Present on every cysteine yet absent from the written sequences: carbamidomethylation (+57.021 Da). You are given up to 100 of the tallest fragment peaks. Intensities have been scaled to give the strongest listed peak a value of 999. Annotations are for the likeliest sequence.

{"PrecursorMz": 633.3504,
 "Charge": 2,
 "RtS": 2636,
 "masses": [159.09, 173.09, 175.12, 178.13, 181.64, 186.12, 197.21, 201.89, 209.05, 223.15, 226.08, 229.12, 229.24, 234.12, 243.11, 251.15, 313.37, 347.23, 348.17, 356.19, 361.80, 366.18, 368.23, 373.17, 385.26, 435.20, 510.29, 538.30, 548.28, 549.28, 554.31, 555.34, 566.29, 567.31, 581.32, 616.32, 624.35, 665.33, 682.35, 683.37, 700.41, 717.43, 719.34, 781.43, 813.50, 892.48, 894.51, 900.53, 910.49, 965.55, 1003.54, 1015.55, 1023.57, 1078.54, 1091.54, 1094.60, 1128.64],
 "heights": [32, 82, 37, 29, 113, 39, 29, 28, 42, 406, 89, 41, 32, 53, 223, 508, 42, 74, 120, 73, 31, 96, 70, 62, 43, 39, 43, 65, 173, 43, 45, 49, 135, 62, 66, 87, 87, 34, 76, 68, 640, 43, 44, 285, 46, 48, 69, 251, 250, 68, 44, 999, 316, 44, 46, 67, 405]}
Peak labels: y1+ = 175.12 | y3+ = 385.26 | y6+ = 700.41 | y7+ = 813.50 | y8+ = 900.53 | y9+ = 1015.55 | y10+ = 1128.64 | b2+ = 251.15 | b3+ = 366.18 | b5+ = 566.29 | y3-NH3+ = 368.23 | b3-H2O+ = 348.17 | b4-H2O+ = 435.20 | b5-H2O+ = 548.28 | a2+ = 223.15 | a5+ = 538.30 | prec-H2O++ = 624.35 | internal-LD = 229.12
ID: HLDSLPFAPLR [99%]
Modified residues: none | Elemental formula: C59H92N16O15 | Intensity explained: 58% | Bonds covered: 7 of 10 | From protein: Uncharacterized glycosyl hydrolase YBR056W (YBR056W, P38081) | Residues: 137-147 | Organism: Saccharomyces cerevisiae | Stretches of unproven order: P6-A8, P9-L10

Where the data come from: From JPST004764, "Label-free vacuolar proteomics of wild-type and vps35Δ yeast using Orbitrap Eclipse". The sample under study is from Saccharomyces cerevisiae. Conditions of this sample: strain: BY4741; material: isolated vacuoles; genotype: wild type; time: stationary phase. The proteins had been digested by trypsin. Setup: Orbitrap Eclipse, HCD.